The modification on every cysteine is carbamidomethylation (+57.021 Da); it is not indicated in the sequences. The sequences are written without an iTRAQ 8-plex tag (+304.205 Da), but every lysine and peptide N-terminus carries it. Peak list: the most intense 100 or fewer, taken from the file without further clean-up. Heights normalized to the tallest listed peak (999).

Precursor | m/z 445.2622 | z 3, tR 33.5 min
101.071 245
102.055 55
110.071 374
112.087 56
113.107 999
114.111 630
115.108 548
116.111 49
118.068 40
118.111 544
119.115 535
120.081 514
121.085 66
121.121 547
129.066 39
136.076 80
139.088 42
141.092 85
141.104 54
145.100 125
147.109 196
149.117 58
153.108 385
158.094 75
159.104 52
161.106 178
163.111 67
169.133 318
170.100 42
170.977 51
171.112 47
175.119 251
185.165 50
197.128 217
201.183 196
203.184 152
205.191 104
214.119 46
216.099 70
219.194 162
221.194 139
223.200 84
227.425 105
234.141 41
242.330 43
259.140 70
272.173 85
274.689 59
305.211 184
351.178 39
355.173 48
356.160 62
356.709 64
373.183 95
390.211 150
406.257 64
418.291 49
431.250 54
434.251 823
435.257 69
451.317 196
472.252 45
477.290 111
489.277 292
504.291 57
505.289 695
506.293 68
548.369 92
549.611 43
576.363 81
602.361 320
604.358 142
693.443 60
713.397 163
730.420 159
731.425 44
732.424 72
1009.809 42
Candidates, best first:
  EAVQLVNTR: 0.99
Elemental formula: C50[13C]7H100N17[15N]O18
Bonds covered: 7 of 8
Order taken from the database: N7-T8
Peak annotations: 101.071: Imm-Q | 102.055: Imm-E | 112.087: Imm-R-NH3 | 113.107: tag reporter | 114.111: tag reporter | 115.108: tag reporter | 116.111: tag reporter | 118.111: tag reporter | 119.115: tag reporter | 121.121: tag reporter | 158.094: y1-NH3 | 171.112: int AV | 175.119: y1 | 214.119: int VN | 216.099: int NT | 259.140: y2-NH3 | 305.211: cleaved tag | 356.709: y6-H2O²⁺ | 373.183: y3-NH3 | 390.211: y3 | 406.257: a1 | 434.251: b1 | 435.257: b1+i | 472.252: y4-NH3 | 477.290: a2 | 489.277: y4 | 505.289: b2 | 506.293: b2+i | 576.363: a3 | 602.361: y5 | 604.358: b3 | 713.397: y6-NH3 | 730.420: y6 | 731.425: y6+i | 732.424: b4

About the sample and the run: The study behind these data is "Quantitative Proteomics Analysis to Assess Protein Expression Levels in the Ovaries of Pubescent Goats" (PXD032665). The sample derives from Capra hircus. Conditions of this sample: strain: Anhui white goat; material: ovary; itraq mix: prepubertal and pubertal ovaries. Proteolysis was carried out with trypsin. Analysis was carried out on Q Exactive HF.